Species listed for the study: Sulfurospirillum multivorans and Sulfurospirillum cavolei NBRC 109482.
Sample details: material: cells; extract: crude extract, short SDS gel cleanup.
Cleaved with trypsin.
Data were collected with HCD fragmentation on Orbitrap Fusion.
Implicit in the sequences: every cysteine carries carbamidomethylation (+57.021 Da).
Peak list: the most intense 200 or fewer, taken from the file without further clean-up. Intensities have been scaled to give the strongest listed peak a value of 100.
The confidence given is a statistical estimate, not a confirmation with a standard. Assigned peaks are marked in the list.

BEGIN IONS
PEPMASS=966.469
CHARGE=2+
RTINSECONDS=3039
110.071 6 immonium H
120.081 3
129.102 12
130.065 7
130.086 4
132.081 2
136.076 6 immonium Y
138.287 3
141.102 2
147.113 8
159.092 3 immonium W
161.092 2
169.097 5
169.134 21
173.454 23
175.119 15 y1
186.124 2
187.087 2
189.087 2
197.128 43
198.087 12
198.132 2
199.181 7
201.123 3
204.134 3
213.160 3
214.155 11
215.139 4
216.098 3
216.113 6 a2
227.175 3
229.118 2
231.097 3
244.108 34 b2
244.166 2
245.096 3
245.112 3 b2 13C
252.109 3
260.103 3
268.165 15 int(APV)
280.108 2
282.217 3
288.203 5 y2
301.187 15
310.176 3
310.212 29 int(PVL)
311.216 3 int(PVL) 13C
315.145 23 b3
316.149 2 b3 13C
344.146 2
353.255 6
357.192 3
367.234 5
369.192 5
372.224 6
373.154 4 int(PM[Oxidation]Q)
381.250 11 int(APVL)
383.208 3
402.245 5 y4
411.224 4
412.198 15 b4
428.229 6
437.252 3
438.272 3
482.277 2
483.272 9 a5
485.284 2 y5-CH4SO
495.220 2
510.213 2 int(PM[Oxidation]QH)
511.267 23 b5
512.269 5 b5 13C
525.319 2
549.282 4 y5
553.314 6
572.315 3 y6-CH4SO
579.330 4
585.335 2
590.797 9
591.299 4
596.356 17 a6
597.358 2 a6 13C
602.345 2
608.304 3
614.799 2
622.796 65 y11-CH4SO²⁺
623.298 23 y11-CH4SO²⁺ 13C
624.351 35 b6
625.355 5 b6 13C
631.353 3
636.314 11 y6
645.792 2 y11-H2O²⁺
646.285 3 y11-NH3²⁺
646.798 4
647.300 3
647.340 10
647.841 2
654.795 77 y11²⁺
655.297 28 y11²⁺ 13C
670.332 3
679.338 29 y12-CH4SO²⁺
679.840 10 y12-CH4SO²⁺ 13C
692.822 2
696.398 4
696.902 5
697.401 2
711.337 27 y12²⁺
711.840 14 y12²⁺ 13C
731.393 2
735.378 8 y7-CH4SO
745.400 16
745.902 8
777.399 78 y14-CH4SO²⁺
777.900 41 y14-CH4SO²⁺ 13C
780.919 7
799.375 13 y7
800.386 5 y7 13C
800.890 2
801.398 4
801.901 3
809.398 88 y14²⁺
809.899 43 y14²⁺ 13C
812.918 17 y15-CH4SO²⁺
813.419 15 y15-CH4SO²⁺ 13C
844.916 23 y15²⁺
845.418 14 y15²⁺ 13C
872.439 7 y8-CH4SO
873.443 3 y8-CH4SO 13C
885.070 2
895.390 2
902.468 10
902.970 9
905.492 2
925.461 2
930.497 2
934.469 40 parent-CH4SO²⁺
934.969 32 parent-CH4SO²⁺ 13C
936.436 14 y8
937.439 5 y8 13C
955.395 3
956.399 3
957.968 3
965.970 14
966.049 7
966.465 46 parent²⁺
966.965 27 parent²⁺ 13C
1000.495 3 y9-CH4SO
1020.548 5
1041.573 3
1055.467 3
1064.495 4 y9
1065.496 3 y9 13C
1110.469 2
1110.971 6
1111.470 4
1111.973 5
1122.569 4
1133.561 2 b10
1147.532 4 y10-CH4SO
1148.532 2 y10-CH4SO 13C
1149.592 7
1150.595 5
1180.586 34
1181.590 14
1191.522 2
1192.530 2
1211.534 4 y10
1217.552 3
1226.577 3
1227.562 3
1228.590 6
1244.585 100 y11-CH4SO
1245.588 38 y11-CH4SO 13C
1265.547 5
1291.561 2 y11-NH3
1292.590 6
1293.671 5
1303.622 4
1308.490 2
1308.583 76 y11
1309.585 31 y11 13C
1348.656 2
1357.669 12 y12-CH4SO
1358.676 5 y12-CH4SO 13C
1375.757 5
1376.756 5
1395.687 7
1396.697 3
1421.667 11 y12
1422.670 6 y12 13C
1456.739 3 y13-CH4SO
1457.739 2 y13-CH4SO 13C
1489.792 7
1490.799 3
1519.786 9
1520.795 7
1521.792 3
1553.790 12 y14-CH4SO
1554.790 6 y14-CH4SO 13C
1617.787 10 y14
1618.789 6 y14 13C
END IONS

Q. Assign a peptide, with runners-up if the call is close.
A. GWAPVLPM[Oxidation]QHYSM[Oxidation]GGIR, 0.99

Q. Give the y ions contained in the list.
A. y1, y2, y4, y5, y6, y7, y8, y9, y10, y11, y12, y14 and y15.